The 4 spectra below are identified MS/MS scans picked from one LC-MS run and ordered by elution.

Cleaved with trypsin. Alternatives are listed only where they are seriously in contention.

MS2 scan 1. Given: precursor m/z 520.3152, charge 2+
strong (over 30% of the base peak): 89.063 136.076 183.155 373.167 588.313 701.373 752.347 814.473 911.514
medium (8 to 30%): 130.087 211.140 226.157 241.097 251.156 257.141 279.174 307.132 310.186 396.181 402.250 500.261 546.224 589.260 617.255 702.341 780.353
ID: KPIIADGGIR [0.90]
Assignments:
226.157: b2
402.250: y4
588.313: y6
814.473: y8
911.514: y9

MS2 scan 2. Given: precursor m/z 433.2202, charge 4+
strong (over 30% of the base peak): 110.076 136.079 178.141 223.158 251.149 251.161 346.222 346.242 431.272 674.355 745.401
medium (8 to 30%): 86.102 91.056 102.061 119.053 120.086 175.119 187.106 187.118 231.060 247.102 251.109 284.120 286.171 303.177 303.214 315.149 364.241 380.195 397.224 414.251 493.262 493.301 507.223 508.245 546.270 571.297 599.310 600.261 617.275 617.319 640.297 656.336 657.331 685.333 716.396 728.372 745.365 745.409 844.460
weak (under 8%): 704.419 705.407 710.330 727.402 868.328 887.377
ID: HLLEYDDVANEQRK [0.95]
Assignments:
223.158: a2
251.149: b2
303.214: y2
346.222: b3-H2O
414.251: y3-NH3
431.272: y3
656.336: b5
657.331: y5-NH3
674.355: y5
728.372: y6-NH3
745.401: y6
844.460: y7

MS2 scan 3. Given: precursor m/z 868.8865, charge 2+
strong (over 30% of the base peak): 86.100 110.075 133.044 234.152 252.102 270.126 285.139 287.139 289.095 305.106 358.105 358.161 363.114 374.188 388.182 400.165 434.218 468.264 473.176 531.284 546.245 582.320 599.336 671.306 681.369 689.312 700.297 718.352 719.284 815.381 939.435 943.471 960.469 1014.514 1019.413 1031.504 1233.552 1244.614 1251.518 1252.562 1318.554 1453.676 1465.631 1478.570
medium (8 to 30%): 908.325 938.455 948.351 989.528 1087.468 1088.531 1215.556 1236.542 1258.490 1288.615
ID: AGIC[Carbamidomethyl]GSC[Carbamidomethyl]AMMVNGRPR [0.90]
Assignments:
468.264: y4-NH3
681.369: y6-NH3
908.325: b9
960.469: y8
1031.504: y9
1318.554: y12-NH3

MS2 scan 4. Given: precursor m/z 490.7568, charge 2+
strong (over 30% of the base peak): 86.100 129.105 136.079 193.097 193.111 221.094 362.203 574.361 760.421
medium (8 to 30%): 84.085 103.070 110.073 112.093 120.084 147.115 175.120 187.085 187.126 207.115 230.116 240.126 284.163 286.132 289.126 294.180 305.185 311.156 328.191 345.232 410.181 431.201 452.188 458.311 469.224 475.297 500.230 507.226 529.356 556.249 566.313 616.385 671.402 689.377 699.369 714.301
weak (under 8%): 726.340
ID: GYADVLGSAK [0.99]
Assignments:
86.100: imm(L/I)
136.079: imm(Y)
147.115: y1
193.097: a2
221.094: b2
305.185: y3
328.191: internal DVL
362.203: y4
475.297: y5
574.361: y6
689.377: y7
760.421: y8